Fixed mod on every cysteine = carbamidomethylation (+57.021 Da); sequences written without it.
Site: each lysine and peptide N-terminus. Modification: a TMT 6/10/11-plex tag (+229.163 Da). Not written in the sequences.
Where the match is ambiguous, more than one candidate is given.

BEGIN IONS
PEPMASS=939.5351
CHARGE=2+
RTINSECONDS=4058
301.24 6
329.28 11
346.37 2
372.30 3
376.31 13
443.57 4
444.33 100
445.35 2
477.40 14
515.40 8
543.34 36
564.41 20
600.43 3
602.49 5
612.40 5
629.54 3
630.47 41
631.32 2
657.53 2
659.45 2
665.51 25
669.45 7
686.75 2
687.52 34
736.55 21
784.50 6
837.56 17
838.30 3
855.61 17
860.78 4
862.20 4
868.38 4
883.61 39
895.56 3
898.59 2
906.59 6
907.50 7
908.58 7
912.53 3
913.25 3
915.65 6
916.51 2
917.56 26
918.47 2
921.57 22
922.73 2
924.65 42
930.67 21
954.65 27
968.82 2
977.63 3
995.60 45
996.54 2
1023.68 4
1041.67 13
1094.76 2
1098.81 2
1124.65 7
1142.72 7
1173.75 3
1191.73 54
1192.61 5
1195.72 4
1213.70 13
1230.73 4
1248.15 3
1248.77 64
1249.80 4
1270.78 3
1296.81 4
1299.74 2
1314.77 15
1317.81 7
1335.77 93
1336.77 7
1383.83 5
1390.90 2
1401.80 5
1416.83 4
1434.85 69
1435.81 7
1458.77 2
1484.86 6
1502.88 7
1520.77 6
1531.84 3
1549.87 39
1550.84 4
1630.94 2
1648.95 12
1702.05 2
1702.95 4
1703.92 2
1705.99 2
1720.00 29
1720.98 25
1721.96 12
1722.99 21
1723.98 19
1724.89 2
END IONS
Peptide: VDVSGPVASTATSTK 99%
Mods: only the fixed ones
Chemical formula: C75[13C]8H142N18[15N]2O28
Calculated mass: 1877.0512 Da
Cleavages seen: 14 of 14
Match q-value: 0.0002
Protein: Retroelement silencing factor 1 (RESF1, Q9HCM1)
Location: 816-830
Protein's organism: Homo sapiens
Neutral mass: 1877.056 Da
Residues the ladder does not order: none
Fragment matches:
| m/z | ion |
|---|---|
| 301.24 | a1+ |
| 329.28 | b1+ |
| 376.31 | y1+ |
| 444.33 | b2+ |
| 445.35 | b2+ iso1 |
| 477.40 | y2+ |
| 515.40 | a3+ |
| 543.34 | b3+ |
| 564.41 | y3+ |
| 602.49 | a4+ |
| 612.40 | b4-H2O+ |
| 630.47 | b4+ |
| 631.32 | b4+ iso1 |
| 659.45 | a5+ |
| 665.51 | y4+ |
| 669.45 | b5-H2O+ |
| 687.52 | b5+ |
| 736.55 | y5+ |
| 784.50 | b6+ |
| 837.56 | y6+ |
| 855.61 | a7+ |
| 883.61 | b7+ |
| 906.59 | y7-H2O+ |
| 907.50 | y7-NH3+ |
| 924.65 | y7+ |
| 930.67 | precursor-H2O++ |
| 954.65 | b8+ |
| 977.63 | y8-H2O+ |
| 995.60 | y8+ |
| 996.54 | y8+ iso1 |
| 1023.68 | b9-H2O+ |
| 1041.67 | b9+ |
| 1094.76 | y9+ |
| 1124.65 | b10-H2O+ |
| 1142.72 | b10+ |
| 1173.75 | y10-H2O+ |
| 1191.73 | y10+ |
| 1192.61 | y10+ iso1 |
| 1195.72 | b11-H2O+ |
| 1213.70 | b11+ |
| 1230.73 | y11-H2O+ |
| 1248.77 | y11+ |
| 1249.80 | y11+ iso1 |
| 1296.81 | b12-H2O+ |
| 1314.77 | b12+ |
| 1317.81 | y12-H2O+ |
| 1335.77 | y12+ |
| 1336.77 | y12+ iso1 |
| 1383.83 | b13-H2O+ |
| 1401.80 | b13+ |
| 1416.83 | y13-H2O+ |
| 1434.85 | y13+ |
| 1435.81 | y13+ iso1 |
| 1484.86 | b14-H2O+ |
| 1502.88 | b14+ |
| 1531.84 | y14-H2O+ |
| 1549.87 | y14+ |
| 1550.84 | y14+ iso1 |

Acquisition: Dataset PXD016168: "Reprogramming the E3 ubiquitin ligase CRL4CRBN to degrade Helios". Source species: Homo sapiens. Sample conditions: run type: fraction series; strain: Jurkat; material: cells; health: T-cell acute lymphoblastic leukemia cell line; time: 4 hours; tmt channels: vehicle (DMSO) x3, ALV1 1 µM, ALV2 1 µM; fraction: 24. The proteins underwent trypsin digestion. Fragmentation by CID; spectra measured on Orbitrap Fusion Lumos. Expect fragment mass errors of up to 0.5 m/z.